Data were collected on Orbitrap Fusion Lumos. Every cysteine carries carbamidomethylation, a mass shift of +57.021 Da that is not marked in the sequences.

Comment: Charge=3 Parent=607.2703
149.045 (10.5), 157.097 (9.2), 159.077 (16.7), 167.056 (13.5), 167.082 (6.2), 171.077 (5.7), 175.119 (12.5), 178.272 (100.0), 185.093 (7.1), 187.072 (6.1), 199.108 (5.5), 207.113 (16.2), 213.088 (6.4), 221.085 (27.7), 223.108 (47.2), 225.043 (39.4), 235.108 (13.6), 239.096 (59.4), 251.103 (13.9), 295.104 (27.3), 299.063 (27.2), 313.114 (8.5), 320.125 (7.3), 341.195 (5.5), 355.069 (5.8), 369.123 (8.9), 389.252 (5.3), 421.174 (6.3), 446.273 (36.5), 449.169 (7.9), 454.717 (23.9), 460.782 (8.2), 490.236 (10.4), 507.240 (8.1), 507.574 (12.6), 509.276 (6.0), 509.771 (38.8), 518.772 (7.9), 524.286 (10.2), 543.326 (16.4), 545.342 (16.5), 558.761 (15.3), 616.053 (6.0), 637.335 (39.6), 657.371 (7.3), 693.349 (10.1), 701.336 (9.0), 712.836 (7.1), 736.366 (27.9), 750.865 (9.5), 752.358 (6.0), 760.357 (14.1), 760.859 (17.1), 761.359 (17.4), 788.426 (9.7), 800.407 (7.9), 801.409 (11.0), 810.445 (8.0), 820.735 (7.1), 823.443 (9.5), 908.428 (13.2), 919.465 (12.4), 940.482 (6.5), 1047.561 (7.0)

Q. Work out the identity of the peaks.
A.
m/z 175.119: y1
m/z 223.108: a2
m/z 251.103: b2
m/z 320.125: b3-H3PO4
m/z 389.252: y3
m/z 446.273: y4
m/z 449.169: b4-H3PO4
m/z 524.286: y9^2
m/z 545.342: y5
m/z 637.335: y11^2
m/z 693.349: y12-NH3^2
m/z 736.366: y13-H3PO4^2
m/z 788.426: y7
m/z 919.465: y8
m/z 1047.561: y9

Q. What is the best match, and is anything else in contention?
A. SYS(+79.97)EPEKMNEVGLTR, high

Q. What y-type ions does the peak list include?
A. y1, y3, y4, y5, y7, y8, y9 and y11.

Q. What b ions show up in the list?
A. b2.

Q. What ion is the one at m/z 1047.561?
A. The annotation at m/z 1047.561 is y9, which stands for the last 9 residues (KMNEVGLTR), charge 1+.

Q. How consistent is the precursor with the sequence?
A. Theoretical m/z = 607.2693, thus error = +1.7 ppm.